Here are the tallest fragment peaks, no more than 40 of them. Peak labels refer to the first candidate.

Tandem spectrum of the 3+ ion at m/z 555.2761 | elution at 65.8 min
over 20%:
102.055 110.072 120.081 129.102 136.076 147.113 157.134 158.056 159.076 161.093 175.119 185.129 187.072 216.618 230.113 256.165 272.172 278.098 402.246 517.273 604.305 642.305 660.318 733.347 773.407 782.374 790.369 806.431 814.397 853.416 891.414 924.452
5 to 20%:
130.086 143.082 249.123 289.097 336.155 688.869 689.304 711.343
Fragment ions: 604.31 is y5, 790.37 is y7, 175.12 is y1, 402.25 is y3, 891.41 is y8, 733.35 is y6, 660.32 is b6, 102.06 is E immonium, 773.41 is b7, 517.27 is y4, 642.31 is b6-H2O
Leading candidate: KIDESSLTGESDQVR
Conf.: 0.99
Modified residues: none
Calculated monoisotopic mass: 1662.8061 Da
Bonds covered: 8 of 14
Precursor neutral mass: 1662.806 Da

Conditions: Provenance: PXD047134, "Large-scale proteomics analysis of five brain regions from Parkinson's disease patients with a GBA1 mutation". Taxonomy: Homo sapiens. Proteins were proteolysed with trypsin. The spectra come from Q Exactive HF, and fragmentation was by HCD.